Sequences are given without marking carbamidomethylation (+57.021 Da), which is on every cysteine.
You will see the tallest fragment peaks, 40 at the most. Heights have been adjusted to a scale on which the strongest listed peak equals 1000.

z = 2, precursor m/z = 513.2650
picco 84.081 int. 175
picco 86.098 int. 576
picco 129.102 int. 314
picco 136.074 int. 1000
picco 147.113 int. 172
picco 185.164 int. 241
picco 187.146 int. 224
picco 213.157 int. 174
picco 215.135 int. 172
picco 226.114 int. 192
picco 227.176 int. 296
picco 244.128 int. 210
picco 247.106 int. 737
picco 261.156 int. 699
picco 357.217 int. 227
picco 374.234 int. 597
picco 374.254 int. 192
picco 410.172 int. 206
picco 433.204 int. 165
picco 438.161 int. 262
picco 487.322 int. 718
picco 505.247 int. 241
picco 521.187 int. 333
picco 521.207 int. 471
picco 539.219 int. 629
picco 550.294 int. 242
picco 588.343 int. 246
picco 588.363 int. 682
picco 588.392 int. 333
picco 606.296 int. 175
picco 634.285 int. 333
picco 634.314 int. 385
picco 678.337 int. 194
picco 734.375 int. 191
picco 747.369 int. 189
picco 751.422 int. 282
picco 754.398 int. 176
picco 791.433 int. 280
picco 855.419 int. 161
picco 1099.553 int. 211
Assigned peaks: 84.08 = imm K-NH3, 86.10 = imm L/I, 129.10 = y1-H2O, 136.07 = imm Y, 147.11 = y1, 227.18 = internal LL, 244.13 = y2-NH3, 247.11 = a2, 261.16 = y2, 357.22 = y3-NH3, 374.23 = y3, 410.17 = a3, 438.16 = b3, 487.32 = y4, 521.21 = b4-H2O, 539.22 = b4, 588.36 = y5, 634.29 = b5-H2O, 747.37 = b6-H2O, 751.42 = y6
Best candidate: (-17.03)-QYYTLLNK
Posterior probability: 99%
Competing matches: none close
Modifications: cyclisation to pyroglutamate on the N-terminus; Formula: C49H72N10O14; Calculated mass: 1024.5229 Da; Error: -7.3 ppm; Intensity explained: 66%; Backbone bonds with an ion: 6 of 7; Source protein: Ras GTPase-activating protein-binding protein 2 (G3BP2, Q9UN86); Protein positions: 18-25; Species: Homo sapiens

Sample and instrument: The sample originates from Homo sapiens. Proteins were proteolysed with trypsin. Instrument used: TripleTOF 5600.